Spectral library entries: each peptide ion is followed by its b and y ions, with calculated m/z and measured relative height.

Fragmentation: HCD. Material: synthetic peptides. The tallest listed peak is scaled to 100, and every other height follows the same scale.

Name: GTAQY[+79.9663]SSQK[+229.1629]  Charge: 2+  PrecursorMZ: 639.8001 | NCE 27
159.076, 8 = b2
230.114, 5 = b3
358.172, 20 = b4
376.276, 54 = y1
504.334, 35 = y2
525.247, 95 = y6++
560.766, 91 = y7++
591.366, 43 = y3
601.202, 32 = b5
678.398, 100 = y4
688.234, 10 = b6
921.428, 75 = y5
1049.487, 6 = y6

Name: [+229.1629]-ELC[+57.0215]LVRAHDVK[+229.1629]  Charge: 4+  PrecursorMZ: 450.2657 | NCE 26
238.176, 3 = y2++
295.689, 2 = y3++
359.213, 8 = b1
364.219, 2 = y4++
376.276, 99 = y1
389.578, 2 = y8+++
399.737, 1 = y5++
403.564, 18 = b8+++
441.906, 100 = b9+++
472.297, 14 = b2
474.929, 13 = b10+++
475.344, 35 = y2
477.788, 6 = y6++
480.617, 2 = y10+++
500.794, 7 = b6++
527.322, 23 = y7++
536.313, 17 = b7++
583.864, 21 = y8++
590.371, 17 = y3
604.842, 41 = b8++
632.328, 13 = b3
662.356, 49 = b9++
663.879, 8 = y9++
711.890, 1 = b10++
720.421, 2 = y10++
745.412, 4 = b4

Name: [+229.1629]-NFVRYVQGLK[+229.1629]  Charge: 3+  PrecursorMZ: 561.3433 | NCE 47
245.184, 1 = y2++
344.213, 66 = b1
373.729, 32 = b4++
376.276, 75 = y1
455.261, 4 = b5++
489.360, 16 = y2
491.282, 100 = b2
504.795, 3 = b6++
546.381, 48 = y3
546.840, 3 = y7++
568.824, 6 = b7++
590.350, 33 = b3
596.374, 2 = y8++
597.335, 7 = b8++
653.877, 1 = b9++
669.908, 3 = y9++
674.440, 20 = y4
746.451, 3 = b4
773.508, 9 = y5
909.514, 1 = b5
936.572, 6 = y6
1008.583, 2 = b6

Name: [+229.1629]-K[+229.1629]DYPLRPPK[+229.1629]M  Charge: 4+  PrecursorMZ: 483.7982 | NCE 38
150.058, 2 = y1
294.218, 4 = b1++
302.688, 3 = y3++
351.215, 26 = y4++
351.731, 100 = b2++
411.257, 14 = b6+++
433.263, 62 = b3++
481.789, 10 = b4++
485.807, 3 = y6++
507.316, 9 = y2
534.333, 17 = y7++
538.331, 19 = b5++
604.369, 26 = y3
615.865, 60 = y8++
673.379, 5 = y9++
701.422, 36 = y4
865.518, 2 = b3